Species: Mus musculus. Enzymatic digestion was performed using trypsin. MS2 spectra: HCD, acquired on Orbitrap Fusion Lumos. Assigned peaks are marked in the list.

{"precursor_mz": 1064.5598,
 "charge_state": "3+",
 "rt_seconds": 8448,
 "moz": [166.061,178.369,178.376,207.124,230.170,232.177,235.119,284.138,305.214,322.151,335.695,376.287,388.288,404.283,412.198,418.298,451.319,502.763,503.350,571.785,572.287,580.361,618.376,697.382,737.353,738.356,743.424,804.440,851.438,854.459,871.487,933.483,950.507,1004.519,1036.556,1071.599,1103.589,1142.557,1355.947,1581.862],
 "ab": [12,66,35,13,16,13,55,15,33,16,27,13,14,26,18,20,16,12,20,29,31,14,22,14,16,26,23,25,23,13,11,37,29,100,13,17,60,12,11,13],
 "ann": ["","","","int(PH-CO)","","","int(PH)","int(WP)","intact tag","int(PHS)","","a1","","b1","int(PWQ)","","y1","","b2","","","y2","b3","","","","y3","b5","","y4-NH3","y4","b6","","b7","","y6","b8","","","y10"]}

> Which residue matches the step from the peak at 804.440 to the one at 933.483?
They sit 129.043 apart, and that matches glutamate (E) (residue mass 129.043).

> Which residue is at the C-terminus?
Lysine [K].

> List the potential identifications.
1. (tmtpro)-VVN(deam)GEEAVPHSWPWQVSLQYEK(tmtpro) | 99%

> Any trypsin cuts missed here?
No, none.

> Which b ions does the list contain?
b1, b2, b3, b5, b6, b7 and b8.

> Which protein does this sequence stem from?
Chymotrypsin-like elastase family member 3B (Cela3b, Q9CQ52), residues 28 to 49.

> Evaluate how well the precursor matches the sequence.
Taking 1064.5601 as the calculated m/z, the error equals -0.3 ppm.